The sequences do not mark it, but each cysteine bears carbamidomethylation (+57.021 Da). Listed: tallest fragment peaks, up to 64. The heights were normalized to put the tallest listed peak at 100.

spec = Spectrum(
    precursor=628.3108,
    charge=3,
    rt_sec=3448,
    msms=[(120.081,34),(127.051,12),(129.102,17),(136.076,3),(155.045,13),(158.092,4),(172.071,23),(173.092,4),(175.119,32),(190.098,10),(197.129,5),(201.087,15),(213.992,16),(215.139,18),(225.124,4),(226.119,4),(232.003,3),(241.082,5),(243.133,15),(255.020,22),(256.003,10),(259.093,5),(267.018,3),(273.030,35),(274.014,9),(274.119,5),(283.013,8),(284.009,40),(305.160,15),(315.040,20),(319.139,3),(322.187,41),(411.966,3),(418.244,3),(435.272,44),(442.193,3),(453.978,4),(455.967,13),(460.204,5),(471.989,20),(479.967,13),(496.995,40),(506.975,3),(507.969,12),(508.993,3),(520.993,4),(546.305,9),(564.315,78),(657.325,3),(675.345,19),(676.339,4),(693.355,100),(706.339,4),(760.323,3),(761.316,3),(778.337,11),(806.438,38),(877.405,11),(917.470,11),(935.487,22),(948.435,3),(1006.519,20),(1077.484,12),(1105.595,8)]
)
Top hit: GNFSDKEVAELEEIFR - 0.99
Modified residues: none | Precursor mass error: -0.2 ppm | Matched intensity: 64% | Observed mass: 1881.911 Da
Matched peaks:
120.081: imm F
155.045: b2-NH3
158.092: y1-NH3
172.071: b2
173.092: AE-CO internal
175.119: y1
201.087: AE internal
215.139: EL-CO internal
225.124: EL-H2O internal
241.082: EE-H2O internal
243.133: EL internal
259.093: EE internal
305.160: y2-NH3
319.139: b3
322.187: y2
418.244: y3-NH3
435.272: y3
460.204: SDKE internal
546.305: y4-H2O
564.315: y4
675.345: y5-H2O
693.355: y5
760.323: b7-H2O
761.316: b7-NH3
778.337: b7
806.438: y6
877.405: b8
917.470: y7-H2O
935.487: y7
948.435: b9
1006.519: y8
1077.484: b10
1105.595: y9

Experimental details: Sample species: Homo sapiens. Digestion was done with trypsin. Frag. method: HCD.